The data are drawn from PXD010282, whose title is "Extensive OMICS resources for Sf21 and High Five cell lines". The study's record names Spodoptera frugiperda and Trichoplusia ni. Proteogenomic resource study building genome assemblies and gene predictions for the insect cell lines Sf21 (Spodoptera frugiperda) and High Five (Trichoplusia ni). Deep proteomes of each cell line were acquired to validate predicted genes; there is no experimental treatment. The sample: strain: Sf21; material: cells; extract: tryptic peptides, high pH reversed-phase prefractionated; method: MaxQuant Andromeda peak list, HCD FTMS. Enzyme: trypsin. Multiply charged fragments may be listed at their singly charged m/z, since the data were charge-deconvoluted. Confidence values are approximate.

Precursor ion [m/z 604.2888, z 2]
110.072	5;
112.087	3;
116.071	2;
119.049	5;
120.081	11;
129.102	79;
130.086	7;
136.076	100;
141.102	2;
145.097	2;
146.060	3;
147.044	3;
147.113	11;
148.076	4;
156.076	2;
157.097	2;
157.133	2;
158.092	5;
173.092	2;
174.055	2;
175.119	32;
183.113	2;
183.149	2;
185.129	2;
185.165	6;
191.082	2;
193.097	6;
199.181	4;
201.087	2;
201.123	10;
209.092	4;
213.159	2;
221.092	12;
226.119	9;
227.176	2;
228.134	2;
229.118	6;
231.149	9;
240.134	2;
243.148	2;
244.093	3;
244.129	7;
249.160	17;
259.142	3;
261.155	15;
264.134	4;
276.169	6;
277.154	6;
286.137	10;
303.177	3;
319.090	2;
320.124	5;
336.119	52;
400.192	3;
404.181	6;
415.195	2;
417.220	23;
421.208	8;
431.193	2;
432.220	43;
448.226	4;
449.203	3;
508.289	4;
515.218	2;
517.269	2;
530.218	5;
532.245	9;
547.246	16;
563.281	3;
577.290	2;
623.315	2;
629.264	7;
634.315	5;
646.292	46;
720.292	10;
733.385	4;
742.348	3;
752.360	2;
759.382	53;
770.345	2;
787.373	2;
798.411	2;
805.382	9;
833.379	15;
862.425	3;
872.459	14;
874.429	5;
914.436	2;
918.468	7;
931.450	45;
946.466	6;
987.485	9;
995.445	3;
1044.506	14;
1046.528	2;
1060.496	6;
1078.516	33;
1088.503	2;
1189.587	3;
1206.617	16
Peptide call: YGDLLNDNQR
ID confidence: very strong
Runners-up: nothing close
PTMs: none
Molecular formula: C50H78N16O19
Monoisotopic mass: 1206.5629 Da
Mass error: +0.1 ppm
Explained intensity: 40%
Bond coverage: 9 of 9
Order taken from the database: none
Marked peaks: {"y1": 175.12, "y2": 303.18, "y3": 417.22, "y4": 532.25, "y5": 646.29, "y7": 872.46, "y8": 987.49, "y9": 1044.51, "b2": 221.09, "b3": 336.12, "b4": 449.20, "y1-NH3": 158.09, "y3-NH3": 400.19, "y4-NH3": 515.22, "y5-NH3": 629.26, "y6-NH3": 742.35, "b4-H2O": 431.19, "a2": 193.10, "a4": 421.21, "internal-LL-CO": 199.18, "internal-DL-CO": 201.12, "internal-LL": 227.18, "internal-LN": 228.13, "internal-DL": 229.12, "internal-GDL": 286.14, "imm. R-NH3": 112.09, "imm. Y": 136.08}